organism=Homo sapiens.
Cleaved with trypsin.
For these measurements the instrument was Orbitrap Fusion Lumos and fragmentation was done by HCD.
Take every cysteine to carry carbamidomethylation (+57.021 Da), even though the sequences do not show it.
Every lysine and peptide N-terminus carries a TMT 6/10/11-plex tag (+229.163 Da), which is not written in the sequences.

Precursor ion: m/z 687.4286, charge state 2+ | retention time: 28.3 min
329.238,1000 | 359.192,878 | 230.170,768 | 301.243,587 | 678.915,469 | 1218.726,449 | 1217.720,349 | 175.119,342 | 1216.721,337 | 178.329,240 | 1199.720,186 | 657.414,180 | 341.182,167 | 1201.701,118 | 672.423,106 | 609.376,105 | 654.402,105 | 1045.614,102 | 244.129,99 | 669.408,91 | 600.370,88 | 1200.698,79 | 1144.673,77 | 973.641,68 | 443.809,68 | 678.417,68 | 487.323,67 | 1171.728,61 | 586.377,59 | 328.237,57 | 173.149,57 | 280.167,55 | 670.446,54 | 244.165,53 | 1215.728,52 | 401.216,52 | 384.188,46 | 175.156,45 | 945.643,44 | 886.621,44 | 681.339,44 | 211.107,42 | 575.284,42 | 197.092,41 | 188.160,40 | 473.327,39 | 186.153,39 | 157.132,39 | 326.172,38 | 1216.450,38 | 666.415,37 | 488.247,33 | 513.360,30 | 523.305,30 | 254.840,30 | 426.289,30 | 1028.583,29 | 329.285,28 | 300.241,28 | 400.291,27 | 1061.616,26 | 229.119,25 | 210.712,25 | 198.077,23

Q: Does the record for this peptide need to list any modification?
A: No modification to report.

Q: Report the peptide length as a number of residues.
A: Residue count: 8.

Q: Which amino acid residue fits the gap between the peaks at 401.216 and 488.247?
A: The separation is 87.031, consistent with serine (S) at residue mass 87.032.

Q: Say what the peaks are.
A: 175.119 y1+ +R, 401.216 y3+ +PE, 488.247 y4+ +S, 575.284 y5+ +S, 1045.614 y7+ +KL, 523.305 y7++, 329.238 b1+ +V, 886.621 b4+ +KLS, 443.809 b4++, 973.641 b5+ +S, 487.323 b5++, 1199.720 b7+ +PE, 600.370 b7++, 384.188 y3-NH3+, 1028.583 y7-NH3+, 301.243 a1+, 945.643 a5+, 678.417 precursor-H2O++, 678.915 precursor-NH3++, 230.170 intact tag

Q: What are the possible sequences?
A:
* VKLSSPER | confident

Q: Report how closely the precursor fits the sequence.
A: The expected m/z is 687.4295, making the error -1.3 ppm.

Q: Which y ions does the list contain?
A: y1, y3, y4, y5 and y7.